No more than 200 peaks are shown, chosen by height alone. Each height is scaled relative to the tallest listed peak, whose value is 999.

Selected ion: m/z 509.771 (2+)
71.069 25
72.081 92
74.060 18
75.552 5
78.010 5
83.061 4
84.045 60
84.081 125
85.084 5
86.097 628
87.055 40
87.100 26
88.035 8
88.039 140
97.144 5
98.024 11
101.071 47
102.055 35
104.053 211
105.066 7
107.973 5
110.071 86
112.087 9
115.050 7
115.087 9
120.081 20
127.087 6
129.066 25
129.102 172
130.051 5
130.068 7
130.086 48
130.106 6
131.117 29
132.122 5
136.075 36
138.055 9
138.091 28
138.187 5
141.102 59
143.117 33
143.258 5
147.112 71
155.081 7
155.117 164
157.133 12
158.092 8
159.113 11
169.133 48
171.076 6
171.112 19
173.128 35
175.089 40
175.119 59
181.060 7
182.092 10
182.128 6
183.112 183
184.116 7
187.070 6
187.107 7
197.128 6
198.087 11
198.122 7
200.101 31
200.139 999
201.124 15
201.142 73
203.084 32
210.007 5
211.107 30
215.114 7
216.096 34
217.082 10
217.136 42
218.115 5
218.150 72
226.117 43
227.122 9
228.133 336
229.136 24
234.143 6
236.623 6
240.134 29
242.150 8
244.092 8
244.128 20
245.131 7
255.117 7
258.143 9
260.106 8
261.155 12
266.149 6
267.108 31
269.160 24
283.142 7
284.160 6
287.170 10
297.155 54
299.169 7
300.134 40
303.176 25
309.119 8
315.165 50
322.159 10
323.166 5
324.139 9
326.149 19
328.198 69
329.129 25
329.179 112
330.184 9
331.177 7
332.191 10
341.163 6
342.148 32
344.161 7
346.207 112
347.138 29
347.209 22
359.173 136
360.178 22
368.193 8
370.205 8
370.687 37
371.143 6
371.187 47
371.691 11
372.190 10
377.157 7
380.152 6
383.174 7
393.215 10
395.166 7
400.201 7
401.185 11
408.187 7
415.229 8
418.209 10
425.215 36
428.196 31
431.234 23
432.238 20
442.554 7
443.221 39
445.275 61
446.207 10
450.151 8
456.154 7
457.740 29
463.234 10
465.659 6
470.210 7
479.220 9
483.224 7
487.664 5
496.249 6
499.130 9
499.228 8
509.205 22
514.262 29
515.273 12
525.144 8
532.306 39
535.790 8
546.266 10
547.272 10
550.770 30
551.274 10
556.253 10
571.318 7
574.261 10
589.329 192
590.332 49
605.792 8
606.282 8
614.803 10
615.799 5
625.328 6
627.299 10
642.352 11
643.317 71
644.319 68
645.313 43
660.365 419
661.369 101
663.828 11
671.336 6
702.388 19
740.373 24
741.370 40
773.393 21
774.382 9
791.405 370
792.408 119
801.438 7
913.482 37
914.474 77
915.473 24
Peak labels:
147.112: y1
218.150: y2
346.207: y3
445.275: y4
532.306: y5
589.329: y6
660.365: y7
791.405: y8
228.133: b2
359.173: b3
574.261: b6
129.102: y1-H2O
130.086: y1-NH3
201.124: y2-NH3
328.198: y3-H2O
329.179: y3-NH3
258.143: y5-NH3++
571.318: y6-H2O
642.352: y7-H2O
773.393: y8-H2O
774.382: y8-NH3
211.107: b2-NH3
341.163: b3-H2O
342.148: b3-NH3
470.210: b5-NH3
556.253: b6-H2O
87.055: a1
200.139: a2
331.177: a3
546.266: a6
129.066: int(AG)
159.113: int(SV-CO)
175.089: int(MA-CO)
187.107: int(SV)
198.087: int(AGS-H2O)
200.101: int(QA)
203.084: int(MA)
216.096: int(AGS)
217.136: int(LM-CO)
226.117: int(GSV-H2O)
244.128: int(GSV)
245.131: int(LM)
260.106: int(MAG)
297.155: int(SVQ-H2O)
299.169: int(VQA)
315.165: int(SVQ)
347.138: int(MAGS)
72.081: V immonium
84.045: Q-NH3 immonium
84.081: K-NH3 immonium
86.097: L/I immonium
101.071: Q immonium
104.053: M immonium
85.084: K-NH3 immonium iso1
87.100: L/I immonium iso1
130.068: int(AG) iso1
201.142: a2 iso1
227.122: int(GSV-H2O) iso1
229.136: b2 iso1
330.184: y3-NH3 iso1
347.209: y3 iso1
360.178: b3 iso1
590.332: y6 iso1
661.369: y7 iso1
792.408: y8 iso1
Candidate: NLMAGSVQAK
Estimated confidence: 0.99
Calculated monoisotopic mass: 1017.5277 Da; Source protein: Carnitine O-acetyltransferase (MEDL_67264, A0A8S3VE65); Protein's organism: Mytilus edulis

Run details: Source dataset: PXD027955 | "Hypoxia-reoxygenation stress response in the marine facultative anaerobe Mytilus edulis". The sample material stems from Mytilus edulis. The digestion used trypsin. MS instrument: Q Exactive.